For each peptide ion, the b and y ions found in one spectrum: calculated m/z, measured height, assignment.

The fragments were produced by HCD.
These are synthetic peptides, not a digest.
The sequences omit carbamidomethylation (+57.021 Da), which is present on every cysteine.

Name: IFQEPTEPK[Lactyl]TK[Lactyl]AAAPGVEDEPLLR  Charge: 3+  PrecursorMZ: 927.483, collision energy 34
175.119	94	y1
261.160	57	b2
288.203	22	y2
389.218	113	b3
498.340	238	y4
518.261	85	b4
562.801	227	y10++
598.320	29	y11++
627.382	204	y5
716.361	19	b6
742.409	132	y6
845.404	160	b7
871.452	118	y7
970.520	77	y8
1027.542	185	y9
1124.595	999	y10
1142.573	48	b9
1195.632	127	y11
1196.616	105	y21++
1243.620	45	b10
1260.645	34	y22++
1266.669	129	y12
1337.706	89	y13
1537.822	19	y14
1638.870	30	y15

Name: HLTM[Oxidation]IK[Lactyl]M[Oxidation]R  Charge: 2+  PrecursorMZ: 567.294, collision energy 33
175.119	198	y1
251.150	827	b2
522.270	999	y3
635.354	241	y4

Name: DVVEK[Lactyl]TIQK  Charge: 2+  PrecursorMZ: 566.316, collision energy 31
147.113	370	y1
215.103	999	b2
275.171	160	y2
314.171	146	b3
388.255	144	y3
409.735	21	y6++
429.234	114	b7++
443.214	16	b4
459.269	84	y7++
489.303	261	y4
689.419	452	y5
744.377	15	b6
818.462	787	y6
917.530	686	y7
1016.599	3	y8